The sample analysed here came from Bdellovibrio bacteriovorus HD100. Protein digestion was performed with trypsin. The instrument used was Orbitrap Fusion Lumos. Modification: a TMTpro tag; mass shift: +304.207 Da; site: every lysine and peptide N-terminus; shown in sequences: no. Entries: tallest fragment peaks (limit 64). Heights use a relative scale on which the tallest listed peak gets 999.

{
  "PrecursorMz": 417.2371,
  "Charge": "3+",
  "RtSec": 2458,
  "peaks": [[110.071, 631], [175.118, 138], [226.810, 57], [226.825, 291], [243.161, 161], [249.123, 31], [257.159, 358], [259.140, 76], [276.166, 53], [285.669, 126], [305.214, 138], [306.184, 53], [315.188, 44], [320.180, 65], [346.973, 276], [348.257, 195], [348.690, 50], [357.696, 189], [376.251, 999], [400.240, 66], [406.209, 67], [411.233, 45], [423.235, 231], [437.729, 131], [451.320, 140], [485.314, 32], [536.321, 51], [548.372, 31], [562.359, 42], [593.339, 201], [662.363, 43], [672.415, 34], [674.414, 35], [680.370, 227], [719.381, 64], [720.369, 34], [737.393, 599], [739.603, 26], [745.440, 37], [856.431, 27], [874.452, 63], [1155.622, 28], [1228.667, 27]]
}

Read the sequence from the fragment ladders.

The neutral mass is 1248.689 Da for the 3+ precursor at m/z 417.2371.

Start at 19.018 (water plus a proton) and follow the y series from the C-terminus:
y1 175.118: +156.100 = R
y2 276.166: +101.048 = T
y3 423.235: +147.069 = F
y4 536.321: +113.086 = L/I
y5 593.339: +57.018 = G
y6 680.370: +87.031 = S
y7 737.393: +57.023 = G
y8 874.452: +137.059 = H
Mass difference, last y ion to MH+: 375.24 = A with the terminal +304.21

Peptide matched to the spectrum: AHGSGLFTR, computed mass 1248.690 Da. Note that the steps do not separate L from I.

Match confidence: near certain, 99%
Annotated peaks:
m/z 110.071: H immonium
m/z 175.118: y1
m/z 249.123: internal-FT
m/z 257.159: b2^2
m/z 259.140: y2-NH3
m/z 276.166: y2
m/z 285.669: b3^2
m/z 305.214: cleaved tag
m/z 320.180: b4-H2O^2
m/z 348.257: a1
m/z 348.690: b5-H2O^2
m/z 357.696: b5^2
m/z 376.251: b1
m/z 406.209: y3-NH3
m/z 411.233: p-H2O^3
m/z 423.235: y3
m/z 437.729: y8^2
m/z 485.314: a2
m/z 536.321: y4
m/z 593.339: y5
m/z 662.363: y6-H2O
m/z 680.370: y6
m/z 719.381: y7-H2O
m/z 720.369: y7-NH3
m/z 737.393: y7
m/z 874.452: y8